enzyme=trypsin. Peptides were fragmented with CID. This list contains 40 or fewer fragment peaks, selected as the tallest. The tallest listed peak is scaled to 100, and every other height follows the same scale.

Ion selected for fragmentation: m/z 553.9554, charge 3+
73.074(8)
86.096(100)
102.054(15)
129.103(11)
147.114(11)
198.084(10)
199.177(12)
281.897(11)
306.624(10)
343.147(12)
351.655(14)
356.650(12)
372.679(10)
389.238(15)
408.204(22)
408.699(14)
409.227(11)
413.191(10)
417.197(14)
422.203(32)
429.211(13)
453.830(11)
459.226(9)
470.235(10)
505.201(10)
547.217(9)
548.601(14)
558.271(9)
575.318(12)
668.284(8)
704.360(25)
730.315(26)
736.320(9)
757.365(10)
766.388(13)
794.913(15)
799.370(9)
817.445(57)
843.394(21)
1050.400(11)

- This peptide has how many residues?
  Its length is 14 residues.

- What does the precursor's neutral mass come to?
  Using (m/z − 1.00728) × 3, the mass is 1658.844 Da.

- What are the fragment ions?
  86.10	L/I immonium
102.05	E immonium
129.10	y1-18
147.11	y1
306.62	b6-17^2
356.65	b7-18^2
389.24	y3
409.23	y6^2
413.19	b8-18^2
422.20	b8^2
429.21	int. IEW
470.24	b9-17^2
575.32	y4
704.36	y5
730.32	b7
757.37	b13^2
766.39	y12^2
817.45	y6
843.39	b8

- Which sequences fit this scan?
  AGDDRNTLIEWLEK
Conf.: highly likely, 90%

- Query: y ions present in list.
  y1, y3, y4, y5, y6 and y12.

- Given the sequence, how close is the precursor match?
  The expected m/z is 553.9494, making the error +10.8 ppm.

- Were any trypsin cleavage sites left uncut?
  Yes: after R5 (1 in all).

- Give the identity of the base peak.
  m/z 86.096 is assigned as L/I immonium, that is, the immonium ion of leucine or isoleucine.